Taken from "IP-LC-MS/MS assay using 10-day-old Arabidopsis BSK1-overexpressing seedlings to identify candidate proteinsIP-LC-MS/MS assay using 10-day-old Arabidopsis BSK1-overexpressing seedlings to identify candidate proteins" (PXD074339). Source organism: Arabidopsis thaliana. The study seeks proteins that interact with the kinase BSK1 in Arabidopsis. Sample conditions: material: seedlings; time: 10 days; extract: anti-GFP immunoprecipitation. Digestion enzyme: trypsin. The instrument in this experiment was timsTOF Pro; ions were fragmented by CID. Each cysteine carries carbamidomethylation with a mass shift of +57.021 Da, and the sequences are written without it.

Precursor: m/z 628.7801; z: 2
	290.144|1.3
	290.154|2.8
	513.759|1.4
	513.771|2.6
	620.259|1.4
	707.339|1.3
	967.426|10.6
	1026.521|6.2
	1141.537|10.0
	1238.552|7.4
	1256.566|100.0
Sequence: DDRYSSKDDR, 0.90
PTMs: none
Elemental formula: C49H77N17O22
Monoisotopic mass: 1255.5429 Da
Error: +2.2 ppm
Intensity explained: 85%
Bond coverage: 4 of 9
Neutral mass: 1255.546 Da
Fragment assignments: 513.759: y8²⁺ | 707.339: y6 | 967.426: b8 | 1141.537: y9 | 1256.566: prec